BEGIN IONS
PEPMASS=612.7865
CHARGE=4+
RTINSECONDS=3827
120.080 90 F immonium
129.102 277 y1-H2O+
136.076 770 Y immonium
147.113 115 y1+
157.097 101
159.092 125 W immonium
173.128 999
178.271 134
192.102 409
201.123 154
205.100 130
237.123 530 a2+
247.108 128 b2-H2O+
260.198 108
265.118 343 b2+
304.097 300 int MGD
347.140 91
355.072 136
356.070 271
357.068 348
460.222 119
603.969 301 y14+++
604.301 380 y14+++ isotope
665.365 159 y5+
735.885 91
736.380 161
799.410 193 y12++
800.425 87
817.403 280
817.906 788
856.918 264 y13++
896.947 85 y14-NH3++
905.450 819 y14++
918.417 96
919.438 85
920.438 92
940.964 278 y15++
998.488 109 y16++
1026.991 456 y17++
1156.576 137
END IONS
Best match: YTMGDAPDFDRSQWLNEKFK, probable, 90%
Theoretical neutral mass: 2447.1216 Da; Precursor error: -1.9 ppm; Matched intensity: 54%; Cleavages seen: 9 of 19; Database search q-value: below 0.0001; Measured neutral mass: 2447.117 Da; Residues the ladder does not order: Y1-T2, F9-L15, N16-F19

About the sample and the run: Sampled organism(s): Mus musculus. Recorded for this sample: material: liver; time: adult; extract: 80S ribosome (monosome) proteins. Digestion enzyme: trypsin. For these measurements the instrument was Orbitrap Fusion Lumos and fragmentation was done by HCD.